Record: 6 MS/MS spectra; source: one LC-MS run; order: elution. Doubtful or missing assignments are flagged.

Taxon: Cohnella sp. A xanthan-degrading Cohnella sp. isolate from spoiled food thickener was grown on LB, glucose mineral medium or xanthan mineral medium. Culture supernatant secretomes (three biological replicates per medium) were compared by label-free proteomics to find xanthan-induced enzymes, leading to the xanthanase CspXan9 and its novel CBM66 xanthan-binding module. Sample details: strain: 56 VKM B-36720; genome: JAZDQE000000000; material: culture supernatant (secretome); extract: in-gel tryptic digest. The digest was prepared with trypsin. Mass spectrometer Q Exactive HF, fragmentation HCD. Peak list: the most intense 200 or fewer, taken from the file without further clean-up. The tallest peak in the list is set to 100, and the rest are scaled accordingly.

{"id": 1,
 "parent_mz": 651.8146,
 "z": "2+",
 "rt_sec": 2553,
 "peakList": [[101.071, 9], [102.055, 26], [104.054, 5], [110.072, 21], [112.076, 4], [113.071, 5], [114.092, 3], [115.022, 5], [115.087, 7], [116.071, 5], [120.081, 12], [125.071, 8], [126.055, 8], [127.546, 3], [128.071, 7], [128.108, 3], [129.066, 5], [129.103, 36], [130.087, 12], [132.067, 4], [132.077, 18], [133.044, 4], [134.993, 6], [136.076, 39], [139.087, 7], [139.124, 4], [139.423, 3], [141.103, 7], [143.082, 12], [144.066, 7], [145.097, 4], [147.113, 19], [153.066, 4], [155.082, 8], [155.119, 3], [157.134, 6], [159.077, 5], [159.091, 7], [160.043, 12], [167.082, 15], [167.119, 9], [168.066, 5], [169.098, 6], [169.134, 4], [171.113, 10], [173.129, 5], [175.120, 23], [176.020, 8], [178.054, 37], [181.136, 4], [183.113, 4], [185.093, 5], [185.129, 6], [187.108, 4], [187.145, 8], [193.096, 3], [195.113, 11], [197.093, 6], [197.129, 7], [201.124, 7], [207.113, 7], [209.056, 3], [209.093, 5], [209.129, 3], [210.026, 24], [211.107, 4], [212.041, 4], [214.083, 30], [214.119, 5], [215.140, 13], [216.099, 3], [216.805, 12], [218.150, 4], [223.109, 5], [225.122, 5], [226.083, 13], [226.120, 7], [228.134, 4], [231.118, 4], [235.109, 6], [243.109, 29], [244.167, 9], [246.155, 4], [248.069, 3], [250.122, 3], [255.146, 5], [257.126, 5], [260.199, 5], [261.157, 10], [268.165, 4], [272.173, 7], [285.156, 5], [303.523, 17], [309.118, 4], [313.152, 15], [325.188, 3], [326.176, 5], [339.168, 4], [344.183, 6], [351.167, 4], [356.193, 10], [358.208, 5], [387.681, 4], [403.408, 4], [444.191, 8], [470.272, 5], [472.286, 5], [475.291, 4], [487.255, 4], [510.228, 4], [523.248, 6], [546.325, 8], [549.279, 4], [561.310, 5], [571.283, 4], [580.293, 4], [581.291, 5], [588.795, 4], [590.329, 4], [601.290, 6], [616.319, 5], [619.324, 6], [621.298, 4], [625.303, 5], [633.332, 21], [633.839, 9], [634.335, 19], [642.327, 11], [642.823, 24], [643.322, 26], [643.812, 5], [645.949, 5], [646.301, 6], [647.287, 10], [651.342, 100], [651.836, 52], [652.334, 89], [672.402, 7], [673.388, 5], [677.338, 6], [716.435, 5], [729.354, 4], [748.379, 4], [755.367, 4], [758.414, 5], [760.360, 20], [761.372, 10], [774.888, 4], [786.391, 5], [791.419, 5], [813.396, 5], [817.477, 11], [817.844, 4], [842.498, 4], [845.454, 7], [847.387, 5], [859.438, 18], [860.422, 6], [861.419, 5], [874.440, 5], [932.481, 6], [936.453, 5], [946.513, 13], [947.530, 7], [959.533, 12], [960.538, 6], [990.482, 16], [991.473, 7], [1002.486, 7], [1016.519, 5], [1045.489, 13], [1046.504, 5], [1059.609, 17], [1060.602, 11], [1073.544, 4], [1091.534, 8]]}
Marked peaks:
m/z 147.113: y1
m/z 244.167: y2
m/z 358.208: y3
m/z 487.255: y4
m/z 647.287: y5
m/z 760.360: y6
m/z 859.438: y7
m/z 990.482: y8
m/z 214.083: b2
m/z 313.152: b3
m/z 444.191: b4
m/z 129.103: y1-H2O
m/z 130.087: y1-NH3
m/z 285.156: a3
m/z 642.823: precursor-H2O++
m/z 102.055: immonium E
m/z 104.054: immonium M
m/z 133.044: immonium C(cam)
m/z 643.322: precursor-H2O++ iso1
Top hit: [+42.0106]-GNVMVIC[+57.0215]ENPK
Posterior probability: 85%
Close rivals: none in contention
Modifications: acetylation on the N-terminus and carbamidomethylation on C7
Order taken from the database: G1-N2

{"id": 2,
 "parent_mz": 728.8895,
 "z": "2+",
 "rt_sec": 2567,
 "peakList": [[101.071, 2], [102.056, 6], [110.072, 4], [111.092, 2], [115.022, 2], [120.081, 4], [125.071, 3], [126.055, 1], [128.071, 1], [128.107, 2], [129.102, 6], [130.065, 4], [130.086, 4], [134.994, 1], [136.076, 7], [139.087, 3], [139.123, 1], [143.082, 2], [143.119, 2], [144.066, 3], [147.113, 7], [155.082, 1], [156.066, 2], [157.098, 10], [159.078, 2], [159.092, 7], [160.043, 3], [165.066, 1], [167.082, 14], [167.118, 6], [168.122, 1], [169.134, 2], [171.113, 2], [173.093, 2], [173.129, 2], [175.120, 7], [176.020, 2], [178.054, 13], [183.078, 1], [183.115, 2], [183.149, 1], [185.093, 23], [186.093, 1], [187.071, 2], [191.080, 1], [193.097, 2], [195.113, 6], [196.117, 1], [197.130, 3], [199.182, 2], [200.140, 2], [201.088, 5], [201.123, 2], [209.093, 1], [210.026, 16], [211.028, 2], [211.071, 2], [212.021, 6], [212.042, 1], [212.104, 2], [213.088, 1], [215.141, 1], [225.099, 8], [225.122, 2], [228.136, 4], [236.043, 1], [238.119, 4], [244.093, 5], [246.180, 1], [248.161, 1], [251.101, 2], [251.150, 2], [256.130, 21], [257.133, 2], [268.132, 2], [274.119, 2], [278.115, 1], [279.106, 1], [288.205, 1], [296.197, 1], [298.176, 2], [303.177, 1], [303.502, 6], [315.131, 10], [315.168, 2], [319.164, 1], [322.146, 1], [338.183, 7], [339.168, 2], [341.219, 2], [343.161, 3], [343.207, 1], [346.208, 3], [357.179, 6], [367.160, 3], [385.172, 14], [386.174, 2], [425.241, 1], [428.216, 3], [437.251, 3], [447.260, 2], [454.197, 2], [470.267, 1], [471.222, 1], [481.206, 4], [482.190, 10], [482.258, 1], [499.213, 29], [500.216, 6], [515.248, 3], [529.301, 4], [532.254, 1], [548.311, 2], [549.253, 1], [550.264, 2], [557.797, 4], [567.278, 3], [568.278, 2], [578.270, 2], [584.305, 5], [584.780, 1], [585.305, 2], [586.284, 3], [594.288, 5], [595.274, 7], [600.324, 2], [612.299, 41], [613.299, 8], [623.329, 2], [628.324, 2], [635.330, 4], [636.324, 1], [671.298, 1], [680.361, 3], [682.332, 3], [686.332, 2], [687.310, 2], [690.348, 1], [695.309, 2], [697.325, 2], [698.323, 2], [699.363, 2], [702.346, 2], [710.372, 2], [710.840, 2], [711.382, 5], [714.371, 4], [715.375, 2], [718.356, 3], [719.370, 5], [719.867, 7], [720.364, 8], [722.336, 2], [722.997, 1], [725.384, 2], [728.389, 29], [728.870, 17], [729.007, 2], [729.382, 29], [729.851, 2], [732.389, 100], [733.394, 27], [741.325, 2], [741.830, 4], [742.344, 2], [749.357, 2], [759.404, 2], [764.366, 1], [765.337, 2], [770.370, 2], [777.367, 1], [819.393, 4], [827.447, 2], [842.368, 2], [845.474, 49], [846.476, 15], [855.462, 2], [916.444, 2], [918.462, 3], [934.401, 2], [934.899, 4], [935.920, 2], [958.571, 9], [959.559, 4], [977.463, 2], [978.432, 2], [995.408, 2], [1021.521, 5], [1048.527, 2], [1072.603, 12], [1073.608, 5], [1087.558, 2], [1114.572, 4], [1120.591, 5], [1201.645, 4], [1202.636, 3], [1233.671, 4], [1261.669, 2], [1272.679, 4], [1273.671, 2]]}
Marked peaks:
m/z 147.113: y1
m/z 346.208: y4
m/z 447.260: y5
m/z 635.330: y7
m/z 732.389: y8
m/z 845.474: y9
m/z 1072.603: y11
m/z 1201.645: y12
m/z 1272.679: y13
m/z 185.093: b2
m/z 256.130: b3
m/z 385.172: b4
m/z 499.213: b5
m/z 612.299: b6
m/z 725.384: b7
m/z 129.102: y1-H2O
m/z 130.086: y1-NH3
m/z 200.140: y2-H2O
m/z 201.123: y2-NH3
m/z 714.371: y8-H2O
m/z 628.324: y13-NH3++
m/z 167.082: b2-H2O
m/z 238.119: b3-H2O
m/z 367.160: b4-H2O
m/z 481.206: b5-H2O
m/z 482.190: b5-NH3
m/z 594.288: b6-H2O
m/z 595.274: b6-NH3
m/z 157.098: a2
m/z 228.136: a3
m/z 357.179: a4
m/z 471.222: a5
m/z 584.305: a6
m/z 143.082: internal AA
m/z 159.078: internal TG
m/z 173.093: internal AE-CO
m/z 183.078: internal AE-H2O
m/z 201.088: internal AE
m/z 244.093: internal EN
m/z 298.176: internal IPS
m/z 315.131: internal AEN
m/z 341.219: internal NII
m/z 428.216: internal AENI
m/z 515.248: internal PSTTGA
m/z 102.056: immonium E
m/z 257.133: b3 iso1
m/z 386.174: b4 iso1
m/z 500.216: b5 iso1
m/z 585.305: a6 iso1
m/z 613.299: b6 iso1
m/z 715.375: y8-H2O iso1
m/z 733.394: y8 iso1
m/z 846.476: y9 iso1
m/z 1073.608: y11 iso1
Top hit: [+42.0106]-AAAENIIPSTTGAAK
Posterior probability: 75%
Close rivals: none in contention

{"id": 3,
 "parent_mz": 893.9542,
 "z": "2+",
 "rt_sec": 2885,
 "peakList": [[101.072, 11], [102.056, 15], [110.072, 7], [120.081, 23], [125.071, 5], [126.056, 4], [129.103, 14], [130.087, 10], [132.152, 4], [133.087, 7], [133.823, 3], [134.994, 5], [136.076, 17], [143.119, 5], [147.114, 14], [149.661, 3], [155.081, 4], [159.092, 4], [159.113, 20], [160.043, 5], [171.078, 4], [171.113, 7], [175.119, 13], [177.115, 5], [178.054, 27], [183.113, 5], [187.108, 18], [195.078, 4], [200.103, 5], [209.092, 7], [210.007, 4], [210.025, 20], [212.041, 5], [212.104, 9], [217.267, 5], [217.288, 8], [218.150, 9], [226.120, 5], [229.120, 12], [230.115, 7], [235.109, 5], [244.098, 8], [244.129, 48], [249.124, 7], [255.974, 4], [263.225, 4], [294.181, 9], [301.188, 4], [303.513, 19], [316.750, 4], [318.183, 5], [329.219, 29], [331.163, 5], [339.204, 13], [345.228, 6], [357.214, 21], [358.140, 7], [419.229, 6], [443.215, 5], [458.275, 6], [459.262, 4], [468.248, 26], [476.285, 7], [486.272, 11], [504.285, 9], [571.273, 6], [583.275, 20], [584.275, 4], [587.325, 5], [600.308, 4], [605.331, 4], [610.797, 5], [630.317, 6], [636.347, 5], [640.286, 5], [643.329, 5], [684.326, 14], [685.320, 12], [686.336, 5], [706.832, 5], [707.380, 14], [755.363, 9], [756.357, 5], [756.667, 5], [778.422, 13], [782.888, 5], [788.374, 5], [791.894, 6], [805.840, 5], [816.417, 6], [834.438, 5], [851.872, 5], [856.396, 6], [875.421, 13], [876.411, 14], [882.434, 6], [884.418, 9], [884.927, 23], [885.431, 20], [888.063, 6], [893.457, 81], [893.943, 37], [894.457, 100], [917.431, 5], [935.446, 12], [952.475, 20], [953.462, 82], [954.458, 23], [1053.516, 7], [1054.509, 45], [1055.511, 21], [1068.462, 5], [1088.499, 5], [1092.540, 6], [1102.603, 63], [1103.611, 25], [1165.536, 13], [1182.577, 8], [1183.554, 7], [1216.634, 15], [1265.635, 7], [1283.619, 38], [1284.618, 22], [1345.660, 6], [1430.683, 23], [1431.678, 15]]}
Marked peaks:
m/z 147.114: y1
m/z 218.150: y2
m/z 468.248: y4
m/z 583.275: y5
m/z 684.326: y6
m/z 755.363: y7
m/z 856.396: y8
m/z 953.462: y9
m/z 1054.509: y10
m/z 1182.577: y11
m/z 1283.619: y12
m/z 1430.683: y13
m/z 187.108: b2
m/z 244.129: b3
m/z 357.214: b4
m/z 504.285: b5
m/z 605.331: b6
m/z 834.438: b8
m/z 129.103: y1-H2O
m/z 130.087: y1-NH3
m/z 935.446: y9-H2O
m/z 1165.536: y11-NH3
m/z 706.832: y13-H2O++
m/z 791.894: y15-H2O++
m/z 226.120: b3-H2O
m/z 339.204: b4-H2O
m/z 486.272: b5-H2O
m/z 587.325: b6-H2O
m/z 816.417: b8-H2O
m/z 159.113: a2
m/z 329.219: a4
m/z 143.119: internal GL-CO
m/z 171.113: internal GL
m/z 212.104: internal TQ-H2O
m/z 230.115: internal TQ
m/z 235.109: internal YA
m/z 249.124: internal FT
m/z 318.183: internal GLF
m/z 331.163: internal TQT
m/z 419.229: internal GLFT
m/z 101.072: immonium Q
m/z 120.081: immonium F
m/z 136.076: immonium Y
m/z 584.275: y5 iso1
m/z 954.458: y9 iso1
m/z 1055.511: y10 iso1
m/z 1284.618: y12 iso1
m/z 1431.678: y13 iso1
Top hit: SVGLFTQTPTATN[+0.9840]SYAK
Posterior probability: 99%
Close rivals: none in contention
Modifications: deamidation on N13
Order taken from the database: S1-V2, S14-Y15

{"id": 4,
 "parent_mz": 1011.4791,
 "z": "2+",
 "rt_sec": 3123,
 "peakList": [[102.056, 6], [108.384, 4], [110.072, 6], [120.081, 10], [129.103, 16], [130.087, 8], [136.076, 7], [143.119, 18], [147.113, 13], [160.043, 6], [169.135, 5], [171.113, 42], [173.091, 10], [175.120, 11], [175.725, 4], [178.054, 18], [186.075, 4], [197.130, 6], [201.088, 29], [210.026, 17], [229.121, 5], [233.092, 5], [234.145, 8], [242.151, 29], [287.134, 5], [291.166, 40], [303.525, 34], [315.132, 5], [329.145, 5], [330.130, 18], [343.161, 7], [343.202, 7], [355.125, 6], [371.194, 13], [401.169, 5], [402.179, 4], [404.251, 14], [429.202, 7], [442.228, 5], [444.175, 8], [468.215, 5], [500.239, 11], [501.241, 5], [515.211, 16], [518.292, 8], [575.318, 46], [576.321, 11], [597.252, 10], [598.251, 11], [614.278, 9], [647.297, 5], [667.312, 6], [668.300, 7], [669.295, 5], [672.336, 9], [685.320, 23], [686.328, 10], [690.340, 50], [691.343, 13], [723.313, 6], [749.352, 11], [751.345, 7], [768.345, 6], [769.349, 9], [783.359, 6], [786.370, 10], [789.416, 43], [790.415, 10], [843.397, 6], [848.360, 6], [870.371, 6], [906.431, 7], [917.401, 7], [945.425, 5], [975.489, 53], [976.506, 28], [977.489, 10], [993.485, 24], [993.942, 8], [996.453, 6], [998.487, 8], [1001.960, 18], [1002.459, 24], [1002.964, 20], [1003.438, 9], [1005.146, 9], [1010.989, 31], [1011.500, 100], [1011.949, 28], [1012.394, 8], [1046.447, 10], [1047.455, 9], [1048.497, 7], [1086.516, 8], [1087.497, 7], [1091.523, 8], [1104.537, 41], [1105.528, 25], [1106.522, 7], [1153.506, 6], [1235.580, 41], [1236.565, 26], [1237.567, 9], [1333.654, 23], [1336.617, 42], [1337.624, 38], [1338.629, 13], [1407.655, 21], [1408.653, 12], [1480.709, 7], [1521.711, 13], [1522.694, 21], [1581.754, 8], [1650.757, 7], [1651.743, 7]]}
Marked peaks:
m/z 147.113: y1
m/z 234.145: y2
m/z 291.166: y3
m/z 404.251: y4
m/z 518.292: y5
m/z 575.318: y6
m/z 690.340: y7
m/z 789.416: y8
m/z 975.489: y9
m/z 1104.537: y10
m/z 1235.580: y11
m/z 1336.617: y12
m/z 1407.655: y13
m/z 1521.711: y14
m/z 1650.757: y15
m/z 171.113: b2
m/z 242.151: b3
m/z 371.194: b4
m/z 500.239: b5
m/z 614.278: b6
m/z 685.320: b7
m/z 786.370: b8
m/z 917.401: b9
m/z 1046.447: b10
m/z 129.103: y1-H2O
m/z 130.087: y1-NH3
m/z 672.336: y7-H2O
m/z 1086.516: y10-H2O
m/z 1087.497: y10-NH3
m/z 597.252: b6-NH3
m/z 667.312: b7-H2O
m/z 668.300: b7-NH3
m/z 768.345: b8-H2O
m/z 769.349: b8-NH3
m/z 143.119: a2
m/z 1001.960: precursor-H2O++
m/z 1002.459: precursor-NH3++
m/z 173.091: internal AT
m/z 201.088: internal AE
m/z 287.134: internal NAT
m/z 315.132: internal ENA
m/z 330.130: internal AEE
m/z 429.202: internal VAEE
m/z 444.175: internal AEEN
m/z 102.056: immonium E
m/z 501.241: b5 iso1
m/z 576.321: y6 iso1
m/z 598.251: b6-NH3 iso1
m/z 686.328: b7 iso1
m/z 691.343: y7 iso1
m/z 790.415: y8 iso1
m/z 1002.964: precursor-NH3++ iso1
m/z 1047.455: b10 iso1
m/z 1337.624: y12 iso1
m/z 1338.629: y12 iso2
m/z 1408.653: y13 iso1
Top hit: AVAEENATMEWVDGNIGSK selected as M+1
Posterior probability: 99%
Close rivals: none in contention
Modifications: none
Order taken from the database: A1-V2

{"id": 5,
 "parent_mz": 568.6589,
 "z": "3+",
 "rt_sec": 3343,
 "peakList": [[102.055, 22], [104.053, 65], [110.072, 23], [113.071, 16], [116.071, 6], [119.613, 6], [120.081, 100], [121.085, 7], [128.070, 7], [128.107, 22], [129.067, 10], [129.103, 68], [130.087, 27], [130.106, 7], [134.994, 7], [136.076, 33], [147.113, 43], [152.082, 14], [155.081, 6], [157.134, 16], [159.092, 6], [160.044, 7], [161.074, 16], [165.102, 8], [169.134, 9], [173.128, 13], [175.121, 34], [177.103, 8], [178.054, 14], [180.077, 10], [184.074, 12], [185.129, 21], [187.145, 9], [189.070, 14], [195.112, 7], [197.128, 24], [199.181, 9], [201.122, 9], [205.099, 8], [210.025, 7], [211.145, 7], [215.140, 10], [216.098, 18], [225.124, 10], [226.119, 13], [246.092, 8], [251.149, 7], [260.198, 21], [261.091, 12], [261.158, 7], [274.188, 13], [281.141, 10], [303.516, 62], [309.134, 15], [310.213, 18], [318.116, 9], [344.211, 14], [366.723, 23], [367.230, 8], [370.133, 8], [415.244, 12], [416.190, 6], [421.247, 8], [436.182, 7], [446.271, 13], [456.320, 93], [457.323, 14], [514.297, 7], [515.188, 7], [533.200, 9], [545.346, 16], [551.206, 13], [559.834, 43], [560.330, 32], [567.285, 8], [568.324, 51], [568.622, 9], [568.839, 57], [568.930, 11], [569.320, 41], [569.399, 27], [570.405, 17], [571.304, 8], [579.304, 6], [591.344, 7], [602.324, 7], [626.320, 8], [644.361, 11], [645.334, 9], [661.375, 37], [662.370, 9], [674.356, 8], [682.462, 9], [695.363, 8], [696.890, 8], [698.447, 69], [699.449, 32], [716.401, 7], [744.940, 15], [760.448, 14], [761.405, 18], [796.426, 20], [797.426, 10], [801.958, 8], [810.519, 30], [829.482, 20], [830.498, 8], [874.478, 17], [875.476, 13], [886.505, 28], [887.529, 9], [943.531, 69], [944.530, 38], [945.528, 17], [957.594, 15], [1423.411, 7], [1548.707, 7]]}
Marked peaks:
m/z 147.113: y1
m/z 260.198: y2
m/z 456.320: y4
m/z 698.447: y6
m/z 829.482: y7
m/z 415.244: y7++
m/z 886.505: y8
m/z 943.531: y9
m/z 216.098: b2
m/z 514.297: b5
m/z 661.375: b6
m/z 760.448: b7
m/z 874.478: b9
m/z 129.103: y1-H2O
m/z 130.087: y1-NH3
m/z 568.324: precursor+++
m/z 246.092: internal GGM
m/z 310.213: internal LPV
m/z 318.116: internal GME
m/z 102.055: immonium E
m/z 104.053: immonium M
m/z 120.081: immonium F
m/z 121.085: immonium F iso1
m/z 130.106: y1-H2O iso1
m/z 457.323: y4 iso1
m/z 699.449: y6 iso1
m/z 875.476: b9 iso1
m/z 944.530: y9 iso1
m/z 945.528: y9 iso2
Top hit: TNKIGFVGGMELPVIK selected as M+1
Posterior probability: 99%
Close rivals: none in contention
Modifications: none
Order taken from the database: T1-N2, K3-G5, E11-L12, P13-V14

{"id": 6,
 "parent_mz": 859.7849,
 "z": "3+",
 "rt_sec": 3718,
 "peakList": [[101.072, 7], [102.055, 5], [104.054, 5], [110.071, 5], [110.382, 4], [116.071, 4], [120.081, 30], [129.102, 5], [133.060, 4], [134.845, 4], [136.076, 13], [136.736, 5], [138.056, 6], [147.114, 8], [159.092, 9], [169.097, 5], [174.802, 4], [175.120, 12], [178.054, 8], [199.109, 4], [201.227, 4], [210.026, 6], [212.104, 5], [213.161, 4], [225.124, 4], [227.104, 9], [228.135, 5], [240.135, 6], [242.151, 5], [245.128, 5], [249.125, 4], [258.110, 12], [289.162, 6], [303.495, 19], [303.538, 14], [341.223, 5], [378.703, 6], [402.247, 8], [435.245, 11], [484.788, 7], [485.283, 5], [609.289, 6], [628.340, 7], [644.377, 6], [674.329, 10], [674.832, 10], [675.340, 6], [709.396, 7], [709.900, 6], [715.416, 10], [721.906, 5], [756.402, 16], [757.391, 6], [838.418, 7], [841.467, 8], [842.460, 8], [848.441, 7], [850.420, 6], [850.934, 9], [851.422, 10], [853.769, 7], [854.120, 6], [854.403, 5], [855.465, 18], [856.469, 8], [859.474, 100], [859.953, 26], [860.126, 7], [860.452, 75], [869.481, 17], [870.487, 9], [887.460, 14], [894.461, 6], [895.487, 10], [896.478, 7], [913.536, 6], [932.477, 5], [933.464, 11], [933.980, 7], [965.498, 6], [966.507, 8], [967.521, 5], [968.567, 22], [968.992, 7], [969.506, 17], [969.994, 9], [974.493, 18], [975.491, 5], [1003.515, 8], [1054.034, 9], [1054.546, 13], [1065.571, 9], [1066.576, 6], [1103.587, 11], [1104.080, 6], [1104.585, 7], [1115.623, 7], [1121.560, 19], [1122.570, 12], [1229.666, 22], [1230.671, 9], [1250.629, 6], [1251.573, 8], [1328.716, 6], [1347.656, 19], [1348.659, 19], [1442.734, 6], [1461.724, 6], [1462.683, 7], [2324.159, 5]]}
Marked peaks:
m/z 175.120: y1
m/z 289.162: y3
m/z 402.247: y4
m/z 644.377: y6
m/z 715.416: y7
m/z 887.460: y9
m/z 974.493: y10
m/z 1121.560: y11
m/z 1347.656: y13
m/z 674.329: y13++
m/z 1461.724: y14
m/z 628.340: b6
m/z 756.402: b7
m/z 378.703: b7++
m/z 869.481: b8
m/z 435.245: b8++
m/z 968.567: b9
m/z 484.788: b9++
m/z 1115.623: b10
m/z 1229.666: b11
m/z 853.769: precursor-NH3+++
m/z 228.135: internal LGG
m/z 101.072: immonium Q
m/z 102.055: immonium E
m/z 120.081: immonium F
m/z 674.832: y13++ iso1
m/z 675.340: y13++ iso2
m/z 870.487: b8 iso1
m/z 975.491: y10 iso1
m/z 1122.570: y11 iso1
m/z 1230.671: b11 iso1
m/z 1348.659: y13 iso1
Top hit: DRSGIVQIVFNPEFSGDALELGGR selected as M+1
Posterior probability: 99%
Close rivals: none in contention
Modifications: none
Order taken from the database: D1-V6, P12-E13, G16-D17, L19-E20